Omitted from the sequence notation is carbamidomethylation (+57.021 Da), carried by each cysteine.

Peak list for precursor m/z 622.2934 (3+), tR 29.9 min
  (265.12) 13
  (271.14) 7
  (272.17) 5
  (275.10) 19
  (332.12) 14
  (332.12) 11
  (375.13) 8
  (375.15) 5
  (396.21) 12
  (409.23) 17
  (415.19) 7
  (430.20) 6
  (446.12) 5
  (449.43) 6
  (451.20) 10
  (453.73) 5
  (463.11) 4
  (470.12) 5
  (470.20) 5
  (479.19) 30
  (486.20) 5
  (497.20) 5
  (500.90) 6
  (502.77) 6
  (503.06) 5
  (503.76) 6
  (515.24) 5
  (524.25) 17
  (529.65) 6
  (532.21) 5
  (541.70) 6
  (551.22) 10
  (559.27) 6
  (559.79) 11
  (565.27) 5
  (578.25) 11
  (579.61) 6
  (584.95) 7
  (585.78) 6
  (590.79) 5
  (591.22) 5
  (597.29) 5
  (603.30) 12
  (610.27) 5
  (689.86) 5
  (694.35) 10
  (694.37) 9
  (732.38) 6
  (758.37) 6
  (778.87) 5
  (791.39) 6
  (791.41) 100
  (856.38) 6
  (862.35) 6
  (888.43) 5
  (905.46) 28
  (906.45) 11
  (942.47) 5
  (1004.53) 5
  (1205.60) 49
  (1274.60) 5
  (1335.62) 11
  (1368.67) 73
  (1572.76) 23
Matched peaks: 409.23 (y3), 524.25 (y4), 694.37 (y6), 791.41 (y7), 396.21 (y7++), 905.46 (y8), 1004.53 (y9), 502.77 (y9++), 559.79 (y10++), 1205.60 (y11), 603.30 (y11++), 1368.67 (y12), 758.37 (y13++), 1572.76 (y14), 497.20 (b4), 888.43 (y8-NH3), 332.12 (b3-H2O), 479.19 (b4-H2O), 265.12 (a2), 415.19 (SNVN internal)
Proposed sequence: EYGFYSNVNPAVDHPR (confidence 99%)
Modified residues: none; Molecular formula: C84H117N23O26; Error: +2.3 ppm; Matched intensity: 60%; Bonds covered: 11 of 15; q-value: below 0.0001; Protein match: Protein-methionine-sulfoxide reductase catalytic subunit MsrP (msrP, Q9A4T2); Observed mass: 1863.858 Da; Order taken from the database: E1-Y2, A11-V12, H14-R16

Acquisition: The specimen is from Caulobacter vibrioides NA1000. Sample conditions: strain: NA1000; medium: PYE. Proteins were cut into peptides with trypsin. Spectra were acquired on timsTOF Pro.